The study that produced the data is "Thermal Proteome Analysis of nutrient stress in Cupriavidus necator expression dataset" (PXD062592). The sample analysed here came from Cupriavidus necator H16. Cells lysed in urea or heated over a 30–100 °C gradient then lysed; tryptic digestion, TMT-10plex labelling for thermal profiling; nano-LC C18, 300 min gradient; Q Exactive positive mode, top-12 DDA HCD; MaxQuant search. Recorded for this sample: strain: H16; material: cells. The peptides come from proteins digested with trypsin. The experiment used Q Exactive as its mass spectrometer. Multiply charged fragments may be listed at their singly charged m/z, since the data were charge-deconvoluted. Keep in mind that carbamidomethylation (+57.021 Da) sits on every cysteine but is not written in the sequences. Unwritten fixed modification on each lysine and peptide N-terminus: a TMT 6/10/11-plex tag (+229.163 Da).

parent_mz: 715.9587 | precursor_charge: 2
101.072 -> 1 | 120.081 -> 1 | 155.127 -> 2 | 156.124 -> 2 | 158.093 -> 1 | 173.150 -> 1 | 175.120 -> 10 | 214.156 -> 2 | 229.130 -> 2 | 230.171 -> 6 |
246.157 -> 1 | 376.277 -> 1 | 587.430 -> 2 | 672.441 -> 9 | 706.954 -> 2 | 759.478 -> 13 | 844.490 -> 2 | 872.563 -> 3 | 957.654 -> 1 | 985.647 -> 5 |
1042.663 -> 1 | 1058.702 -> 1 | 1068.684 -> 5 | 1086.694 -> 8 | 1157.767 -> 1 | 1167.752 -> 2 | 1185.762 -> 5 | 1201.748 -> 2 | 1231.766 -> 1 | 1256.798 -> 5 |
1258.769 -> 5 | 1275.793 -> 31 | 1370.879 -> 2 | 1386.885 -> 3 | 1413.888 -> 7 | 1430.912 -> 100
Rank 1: KGDILTVAR, probability 0.99
Elemental formula: C58[13C]8H117N15[15N]2O17
Calculated mass: 1429.9022 Da
Share of listed intensity explained: 75%
Bonds covered: 7 of 8
Source protein: DUF5666 domain-containing protein (H16_A0496, Q0KEC5)
Protein positions: 80-88
Taxon: Cupriavidus necator
Neutral mass: 1429.903 Da
Order not shown by the fragments: G2-D3
Fragment assignments:
y1 +R: 175.12
y2 +A: 246.16
y6: 672.44
y8 +GD: 844.49
b1 +K: 587.43
b3 +GD: 759.48
b4 +I: 872.56
b5 +L: 985.65
b6 +T: 1086.69
b7 +V: 1185.76
b8 +A: 1256.80
y1-NH3: 158.09
y2-NH3: 229.13
b6-H2O: 1068.68
b7-H2O: 1167.75
a5: 957.65
a6: 1058.70
a7: 1157.77
p-H2O²⁺: 706.95
p: 1430.91
tag ion: 230.17